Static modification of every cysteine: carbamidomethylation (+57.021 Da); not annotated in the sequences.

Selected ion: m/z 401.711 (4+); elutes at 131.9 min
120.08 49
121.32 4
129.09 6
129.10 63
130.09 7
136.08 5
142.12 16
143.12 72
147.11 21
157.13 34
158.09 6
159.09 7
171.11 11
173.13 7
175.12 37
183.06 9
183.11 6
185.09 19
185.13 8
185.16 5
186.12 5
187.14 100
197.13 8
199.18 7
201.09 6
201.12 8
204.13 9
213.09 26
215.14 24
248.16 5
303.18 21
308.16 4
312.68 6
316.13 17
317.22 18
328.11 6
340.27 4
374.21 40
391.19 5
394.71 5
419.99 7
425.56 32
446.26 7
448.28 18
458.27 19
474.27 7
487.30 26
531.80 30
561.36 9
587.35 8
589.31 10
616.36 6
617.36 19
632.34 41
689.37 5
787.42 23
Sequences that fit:
#1 TIDPDFKYHLAGAR, 0.99
Cleavages seen: 11 of 13
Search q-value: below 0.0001
Precursor neutral mass: 1602.815 Da
Order taken from the database: T1-I2, G12-A13
Matched peaks:
m/z 187.14: a2
m/z 120.08: imm(F)
m/z 374.21: y4
m/z 175.12: y1
m/z 157.13: int. LA-CO
m/z 425.56: y11+++
m/z 531.80: y9++
m/z 487.30: y5
m/z 213.09: int. DP
m/z 215.14: b2
m/z 787.42: y7
m/z 303.18: y3
m/z 185.09: int. DP-CO
m/z 458.27: y8++
m/z 589.31: y10++
m/z 185.13: int. LA
m/z 197.13: b2-H2O
m/z 328.11: int. DPD
m/z 158.09: y1-NH3
m/z 312.68: y6++
m/z 391.19: int. DFK
m/z 136.08: imm(Y)

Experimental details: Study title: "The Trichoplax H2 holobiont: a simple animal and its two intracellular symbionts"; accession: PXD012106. The sample originates from Trichoplax sp. H2. The digesting enzyme was trypsin. Spectra were acquired by HCD fragmentation; the instrument was Q Exactive.